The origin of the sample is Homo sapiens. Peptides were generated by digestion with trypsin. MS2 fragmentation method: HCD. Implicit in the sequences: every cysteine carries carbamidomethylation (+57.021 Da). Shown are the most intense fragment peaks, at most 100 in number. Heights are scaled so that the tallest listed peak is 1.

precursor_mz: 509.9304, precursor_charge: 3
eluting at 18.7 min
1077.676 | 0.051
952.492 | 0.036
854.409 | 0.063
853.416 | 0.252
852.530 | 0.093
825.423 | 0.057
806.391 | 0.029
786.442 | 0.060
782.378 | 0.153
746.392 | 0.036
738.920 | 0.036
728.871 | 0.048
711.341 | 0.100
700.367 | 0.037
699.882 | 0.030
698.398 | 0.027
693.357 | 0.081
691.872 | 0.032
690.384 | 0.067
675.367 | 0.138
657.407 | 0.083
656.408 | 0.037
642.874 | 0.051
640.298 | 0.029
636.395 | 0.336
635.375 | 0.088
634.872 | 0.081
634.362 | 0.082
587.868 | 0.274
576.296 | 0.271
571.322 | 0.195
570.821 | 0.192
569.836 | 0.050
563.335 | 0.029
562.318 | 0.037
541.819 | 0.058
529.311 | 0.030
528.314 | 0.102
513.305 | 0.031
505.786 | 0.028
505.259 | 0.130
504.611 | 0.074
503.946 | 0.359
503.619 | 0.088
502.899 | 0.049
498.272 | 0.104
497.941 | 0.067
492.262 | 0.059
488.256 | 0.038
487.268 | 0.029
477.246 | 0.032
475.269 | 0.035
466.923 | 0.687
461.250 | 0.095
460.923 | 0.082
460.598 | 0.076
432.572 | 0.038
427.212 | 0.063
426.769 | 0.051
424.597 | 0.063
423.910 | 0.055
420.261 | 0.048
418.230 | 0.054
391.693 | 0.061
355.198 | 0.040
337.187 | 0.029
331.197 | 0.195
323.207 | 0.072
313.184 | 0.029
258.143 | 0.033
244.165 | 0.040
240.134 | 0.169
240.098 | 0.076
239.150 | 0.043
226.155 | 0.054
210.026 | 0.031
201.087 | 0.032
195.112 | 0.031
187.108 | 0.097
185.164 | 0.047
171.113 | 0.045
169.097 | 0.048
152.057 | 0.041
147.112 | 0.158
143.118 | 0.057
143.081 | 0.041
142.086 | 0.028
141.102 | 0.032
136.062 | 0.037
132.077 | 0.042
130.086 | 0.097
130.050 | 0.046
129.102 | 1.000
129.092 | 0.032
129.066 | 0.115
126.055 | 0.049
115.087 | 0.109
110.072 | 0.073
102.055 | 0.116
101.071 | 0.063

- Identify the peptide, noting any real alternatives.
  AAERPGEAAVASSPSK, secure

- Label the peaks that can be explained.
  y1-H2O: 129.102
y6: 576.296
b9: 853.416
y3: 331.197
int. VAS-H2O: 240.134
y1: 147.112
b8: 782.378
y7: 675.367
y5: 505.259
imm. E: 102.055
a2: 115.087
b7: 711.341
y1-NH3: 130.086
y14(2+): 693.357
b9(2+): 427.212
b8(2+): 391.693
a9: 825.423
y4: 418.230
y15(2+): 728.871
b2: 143.081
b10: 952.492
int. VAS: 258.143
y3-H2O: 313.184

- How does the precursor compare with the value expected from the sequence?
  The calculated value is m/z 509.9302, and the resulting error is +0.3 ppm.

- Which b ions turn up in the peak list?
  b2, b7, b8, b9 and b10.

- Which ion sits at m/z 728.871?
  The identity of the m/z 728.871 peak is y15(2+): the last 15 residues (AERPGEAAVASSPSK), charge 2+.

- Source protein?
  Myristoylated alanine-rich C-kinase substrate (MARCKS, P29966), residues 15 to 30.